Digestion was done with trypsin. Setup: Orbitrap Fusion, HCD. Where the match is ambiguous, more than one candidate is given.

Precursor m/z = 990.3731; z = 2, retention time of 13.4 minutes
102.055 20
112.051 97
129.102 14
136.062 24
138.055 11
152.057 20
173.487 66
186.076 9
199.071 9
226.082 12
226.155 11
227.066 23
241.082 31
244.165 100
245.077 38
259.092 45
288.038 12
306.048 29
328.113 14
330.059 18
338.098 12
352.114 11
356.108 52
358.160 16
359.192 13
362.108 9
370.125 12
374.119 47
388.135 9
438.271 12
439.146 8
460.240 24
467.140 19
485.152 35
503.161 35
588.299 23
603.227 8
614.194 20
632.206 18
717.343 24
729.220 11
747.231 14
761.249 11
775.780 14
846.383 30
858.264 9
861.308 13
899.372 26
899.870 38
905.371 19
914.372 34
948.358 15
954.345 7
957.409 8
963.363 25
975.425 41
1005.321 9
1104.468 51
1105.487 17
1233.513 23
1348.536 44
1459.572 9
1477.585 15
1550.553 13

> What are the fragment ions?
244.165: y2; 359.192: y3; 460.240: y4; 588.299: y5; 717.343: y6; 846.383: y7; 975.425: y8; 1104.468: y9; 1233.513: y10; 1348.536: y11; 1477.585: y12; 245.077: b2; 374.119: b3; 503.161: b4; 632.206: b5; 747.231: b6; 1005.321: b8; 129.102: y1-H2O; 226.155: y2-H2O; 957.409: y8-H2O; 1459.572: y12-H2O; 227.066: b2-H2O; 356.108: b3-H2O; 485.152: b4-H2O; 614.194: b5-H2O; 729.220: b6-H2O; 858.264: b7-H2O; 102.055: a1; 241.082: internal EE-H2O; 259.092: internal EE; 370.125: internal EEE-H2O; 388.135: internal EEE

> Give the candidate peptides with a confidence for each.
{"EDEEEDEEEEEQTDPK": "99%"}

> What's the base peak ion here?
Peak at m/z 244.165, assigned y2: the last 2 residues (PK), charge 1+.